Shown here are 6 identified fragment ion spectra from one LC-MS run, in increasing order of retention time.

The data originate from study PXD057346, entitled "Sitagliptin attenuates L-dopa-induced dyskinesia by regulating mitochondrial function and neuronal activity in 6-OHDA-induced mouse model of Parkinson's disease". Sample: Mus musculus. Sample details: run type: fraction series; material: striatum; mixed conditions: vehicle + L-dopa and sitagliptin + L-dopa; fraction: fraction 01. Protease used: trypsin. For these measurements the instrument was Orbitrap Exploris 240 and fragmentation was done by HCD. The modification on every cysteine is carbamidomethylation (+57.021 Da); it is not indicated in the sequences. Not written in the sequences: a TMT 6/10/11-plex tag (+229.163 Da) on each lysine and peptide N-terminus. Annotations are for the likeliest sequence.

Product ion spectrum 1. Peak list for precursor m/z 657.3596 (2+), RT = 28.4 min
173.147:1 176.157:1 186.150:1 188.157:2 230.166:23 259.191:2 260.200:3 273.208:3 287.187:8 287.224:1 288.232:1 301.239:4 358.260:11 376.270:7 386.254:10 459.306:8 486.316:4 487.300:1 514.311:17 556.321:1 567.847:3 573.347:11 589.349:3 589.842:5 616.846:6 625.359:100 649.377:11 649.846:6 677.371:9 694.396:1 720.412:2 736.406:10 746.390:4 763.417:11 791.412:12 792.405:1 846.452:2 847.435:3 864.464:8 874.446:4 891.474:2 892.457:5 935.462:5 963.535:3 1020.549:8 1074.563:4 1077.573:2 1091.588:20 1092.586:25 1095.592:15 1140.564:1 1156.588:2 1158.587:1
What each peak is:
376.270	y1 +K
287.187	b1 +G
386.254	b2 +V
514.311	b3 +Q
677.371	b4 +Y
791.412	b5 +N
459.306	y2-CH4SO
573.347	y3-CH4SO
736.406	y4-CH4SO
864.464	y5-CH4SO
963.535	y6-CH4SO
874.446	b6-CH4SO
259.191	a1
358.260	a2
486.316	a3
649.377	a4
763.417	a5
625.359	parent-CH4SO++
230.166	intact tag
Putative peptide: GVQYNM(+15.99)K - 99%
Mass error: -12.8 ppm; Bonds covered: 6 of 6; Protein: Rab-like protein 6 (Rabl6, Q5U3K5)

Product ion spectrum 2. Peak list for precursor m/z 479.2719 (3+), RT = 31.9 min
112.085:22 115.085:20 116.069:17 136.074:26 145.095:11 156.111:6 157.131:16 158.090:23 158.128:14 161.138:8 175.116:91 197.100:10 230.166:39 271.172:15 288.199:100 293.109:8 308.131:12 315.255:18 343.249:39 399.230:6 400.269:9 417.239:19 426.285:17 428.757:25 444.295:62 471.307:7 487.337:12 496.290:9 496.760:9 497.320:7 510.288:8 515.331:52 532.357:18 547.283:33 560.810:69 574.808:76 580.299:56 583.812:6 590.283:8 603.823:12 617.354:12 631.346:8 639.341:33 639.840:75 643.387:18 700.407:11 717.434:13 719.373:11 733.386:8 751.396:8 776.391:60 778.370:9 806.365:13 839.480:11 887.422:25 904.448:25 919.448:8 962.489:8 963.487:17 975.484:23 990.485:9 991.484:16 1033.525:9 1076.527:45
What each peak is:
175.116	y1 +R
288.199	y2 +L
417.239	y3 +E
580.299	y4 +Y
496.760	y8++
547.283	y9++ +T
343.249	b1 +I
444.295	b2 +T
515.331	b3 +A
643.387	b4 +Q
700.407	b5 +G
428.757	b6++ +R
510.288	b7++ +Y
574.808	b8++ +E
631.346	b9++ +L
158.090	y1-NH3
271.172	y2-NH3
399.230	y3-H2O
719.373	y5-NH3
776.391	y6-NH3
904.448	y7-NH3
975.484	y8-NH3
1076.527	y9-NH3
426.285	b2-H2O
497.320	b3-H2O
839.480	b6-NH3
315.255	a1
487.337	a3
293.109	int. YE
112.085	Imm-R-NH3
136.074	Imm-Y
230.166	intact tag
Putative peptide: ITAQGRYELR - 99%
Mass error: -14.4 ppm; Bonds covered: 9 of 9; Protein: Tenascin-R (Tnr, Q8BYI9)

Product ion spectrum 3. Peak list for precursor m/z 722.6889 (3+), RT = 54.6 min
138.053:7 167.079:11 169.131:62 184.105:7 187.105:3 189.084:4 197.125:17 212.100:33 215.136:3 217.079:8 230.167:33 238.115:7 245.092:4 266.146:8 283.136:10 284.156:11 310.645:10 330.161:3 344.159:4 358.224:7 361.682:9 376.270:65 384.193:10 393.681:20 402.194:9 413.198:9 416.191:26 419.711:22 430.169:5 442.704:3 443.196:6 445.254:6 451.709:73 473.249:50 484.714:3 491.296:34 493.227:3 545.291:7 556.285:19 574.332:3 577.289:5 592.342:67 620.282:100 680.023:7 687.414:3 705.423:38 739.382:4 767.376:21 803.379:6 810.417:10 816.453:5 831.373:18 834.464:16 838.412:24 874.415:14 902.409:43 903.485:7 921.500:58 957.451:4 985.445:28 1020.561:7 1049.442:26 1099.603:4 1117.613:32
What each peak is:
376.270	y1 +K
491.296	y2 +D
592.342	y3 +T
705.423	y4 +L
834.464	y5 +E
921.500	y6 +S
1020.561	y7 +V
1117.613	y8 +P
358.224	b1 +Q
473.249	b2 +D
620.282	b3 +M(+15.99)
831.373	b5 +PN
902.409	b6 +A
1049.442	b7 +M(+15.99)
574.332	y3-H2O
687.414	y4-H2O
816.453	y5-H2O
903.485	y6-H2O
1099.603	y8-H2O
556.285	b3-CH4SO
767.376	b5-CH4SO
838.412	b6-CH4SO
985.445	b7-CH4SO
445.254	a2
803.379	a5
874.415	a6
169.131	int. PV-CO
184.105	int. PN-CO
187.105	int. VS
189.084	int. SE-CO
197.125	int. PV
212.100	int. PN
215.136	int. LT
217.079	int. SE
245.092	int. M(+15.99)P
266.146	int. PVS-H2O
283.136	int. PNA
284.156	int. PVS
330.161	int. SEL
344.159	int. M(+15.99)PV
413.198	int. PVSE
430.169	int. M(+15.99)PNA
230.167	intact tag
Putative peptide: QDM(+15.99)PNAM(+15.99)PVSELTDK - 99%
Mass error: -13.9 ppm; Bonds covered: 13 of 14; Protein: ADP-ribosylation factor 5 (Arf5, P84084)

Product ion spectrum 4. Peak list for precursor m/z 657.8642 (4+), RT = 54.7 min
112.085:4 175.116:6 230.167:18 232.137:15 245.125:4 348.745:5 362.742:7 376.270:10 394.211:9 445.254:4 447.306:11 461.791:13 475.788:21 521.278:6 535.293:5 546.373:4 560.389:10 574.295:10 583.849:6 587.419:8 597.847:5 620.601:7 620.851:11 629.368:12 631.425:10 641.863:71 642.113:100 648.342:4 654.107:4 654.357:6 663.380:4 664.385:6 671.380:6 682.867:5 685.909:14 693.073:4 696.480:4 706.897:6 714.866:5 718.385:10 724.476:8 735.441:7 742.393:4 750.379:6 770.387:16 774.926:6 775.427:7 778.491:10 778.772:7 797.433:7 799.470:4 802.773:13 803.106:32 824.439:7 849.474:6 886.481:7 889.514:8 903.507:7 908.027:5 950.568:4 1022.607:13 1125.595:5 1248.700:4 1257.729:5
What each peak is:
175.116	y1 +R
232.137	y2 +G
903.507	y6
1257.729	y10
629.368	y10++
685.909	y11++ +I
735.441	y12++ +V
799.470	y13++ +Q
445.254	b2 +SQ
574.295	b3 +E
394.211	b5++ +GR
714.866	b11++
750.379	b12++ +A
886.481	y6-NH3
620.851	y10-NH3++
770.387	b5-NH3
641.863	parent-CH4SO++++
112.085	Imm-R-NH3
230.167	intact tag
642.113	parent-CH4SO++++ isotope
Putative peptide: SQEGRPM(+15.99)QVIGALIGKQEGR - 99%
Mass error: -11.6 ppm; Bonds covered: 12 of 19; Protein: COP9 signalosome complex subunit 6 (Cops6, O88545)

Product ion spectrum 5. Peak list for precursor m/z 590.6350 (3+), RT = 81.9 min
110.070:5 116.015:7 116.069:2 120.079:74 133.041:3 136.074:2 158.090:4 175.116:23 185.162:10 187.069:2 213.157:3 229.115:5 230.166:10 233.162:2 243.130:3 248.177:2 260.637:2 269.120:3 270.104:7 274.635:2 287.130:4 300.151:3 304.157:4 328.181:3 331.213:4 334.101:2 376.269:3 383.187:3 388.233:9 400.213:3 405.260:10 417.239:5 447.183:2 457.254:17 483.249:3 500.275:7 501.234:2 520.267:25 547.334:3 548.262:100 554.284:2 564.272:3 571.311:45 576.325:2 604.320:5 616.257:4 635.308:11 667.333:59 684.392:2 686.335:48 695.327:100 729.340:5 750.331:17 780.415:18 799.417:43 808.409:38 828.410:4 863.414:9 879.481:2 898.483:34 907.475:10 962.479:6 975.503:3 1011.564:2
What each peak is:
175.116	y1 +R
304.157	y2 +E
417.239	y3 +L
564.272	y4 +M(+15.99)
635.308	y5 +A
750.331	y6 +D
863.414	y7 +I
962.479	y8 +V
331.213	b1 +T
388.233	b2 +G
548.262	b3 +C
695.327	b4 +F
808.409	b5 +I
907.475	b6 +V
158.090	y1-NH3
287.130	y2-NH3
400.213	y3-NH3
500.275	y4-CH4SO
571.311	y5-CH4SO
686.335	y6-CH4SO
799.417	y7-CH4SO
898.483	y8-CH4SO
1011.564	y9-CH4SO
520.267	a3
667.333	a4
780.415	a5
879.481	a6
185.162	int. IV-CO
187.069	int. DA
213.157	int. IV
229.115	int. ID
243.130	int. LE
300.151	int. IDA
328.181	int. VID
334.101	int. DAM(+15.99)
447.183	int. IDAM(+15.99)
120.079	Imm-F
133.041	Imm-C(cam)
230.166	intact tag
Putative peptide: TGCFIVIDAM(+15.99)LER - 99%
Mass error: -12.6 ppm; Bonds covered: 12 of 12

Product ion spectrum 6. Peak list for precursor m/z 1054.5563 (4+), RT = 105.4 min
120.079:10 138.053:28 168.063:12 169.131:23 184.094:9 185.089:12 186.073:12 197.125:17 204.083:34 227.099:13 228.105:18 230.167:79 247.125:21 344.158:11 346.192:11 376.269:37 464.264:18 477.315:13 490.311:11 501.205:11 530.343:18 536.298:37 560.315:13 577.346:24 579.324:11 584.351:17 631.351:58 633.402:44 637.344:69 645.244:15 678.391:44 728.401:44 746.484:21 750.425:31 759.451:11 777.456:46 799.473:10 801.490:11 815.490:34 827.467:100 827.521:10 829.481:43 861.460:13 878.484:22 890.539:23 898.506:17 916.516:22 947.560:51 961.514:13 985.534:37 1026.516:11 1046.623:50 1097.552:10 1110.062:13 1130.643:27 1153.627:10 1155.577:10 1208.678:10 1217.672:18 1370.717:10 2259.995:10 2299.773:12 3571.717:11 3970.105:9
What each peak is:
376.269	y1 +K
536.298	y2 +C
637.344	y3 +T
750.425	y4 +L
878.484	y5 +Q
464.264	b2 +AY
577.346	b3 +L
678.391	b4 +T
777.456	b5 +V
890.539	b6 +L
947.560	b7 +G
1046.623	b8 +V
815.490	b11++ +PEK
861.460	y5-NH3
961.514	y6-CH4SO
759.451	b5-H2O
344.158	int. PVM(+15.99)
584.351	int. PEK
645.244	int. PVM(+15.99)EGD
120.079	Imm-F
230.167	intact tag
Putative peptide: AYLTVLGVPEKPQISGFSSPVM(+15.99)EGDLM(+15.99)QLTCK - 90%
Mass error: -7.7 ppm; Bonds covered: 13 of 31; Protein: Cell adhesion molecule 2 (Cadm2, Q8BLQ9)